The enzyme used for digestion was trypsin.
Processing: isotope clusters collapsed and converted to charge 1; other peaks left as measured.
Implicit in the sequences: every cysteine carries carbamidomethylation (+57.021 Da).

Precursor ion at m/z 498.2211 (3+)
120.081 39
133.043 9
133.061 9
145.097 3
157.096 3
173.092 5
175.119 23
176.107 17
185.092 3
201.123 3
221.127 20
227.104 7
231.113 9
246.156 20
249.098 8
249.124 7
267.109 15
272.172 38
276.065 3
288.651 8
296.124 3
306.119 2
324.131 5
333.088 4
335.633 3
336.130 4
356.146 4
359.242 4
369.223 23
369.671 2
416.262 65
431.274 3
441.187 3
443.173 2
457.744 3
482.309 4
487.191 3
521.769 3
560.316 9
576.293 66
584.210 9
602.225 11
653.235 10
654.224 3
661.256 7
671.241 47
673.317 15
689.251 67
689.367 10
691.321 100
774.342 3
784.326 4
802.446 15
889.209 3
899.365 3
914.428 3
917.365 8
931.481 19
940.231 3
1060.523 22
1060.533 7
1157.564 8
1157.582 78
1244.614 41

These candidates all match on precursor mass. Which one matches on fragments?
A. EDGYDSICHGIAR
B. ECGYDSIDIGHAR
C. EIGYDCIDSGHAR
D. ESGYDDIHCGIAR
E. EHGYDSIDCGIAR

E, peptide EHGYDSIDCGIAR.

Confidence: very strong, 99%
Peak identities: 133.04 is immonium C(cam) | 175.12 is y1 | 201.12 is int SI | 246.16 is y2 | 249.10 is b2-H2O | 267.11 is b2 | 276.07 is int DC | 288.65 is y5^2+ | 306.12 is b3-H2O | 324.13 is b3 | 333.09 is int DCG | 336.13 is b6-H2O^2+ | 359.24 is y3 | 416.26 is y4 | 487.19 is b4 | 576.29 is y5 | 584.21 is b5-H2O | 602.23 is b5 | 661.26 is a6 | 671.24 is b6-H2O | 673.32 is y6-H2O | 689.25 is b6 | 691.32 is y6 | 784.33 is b7-H2O | 899.37 is b8-H2O | 917.37 is b8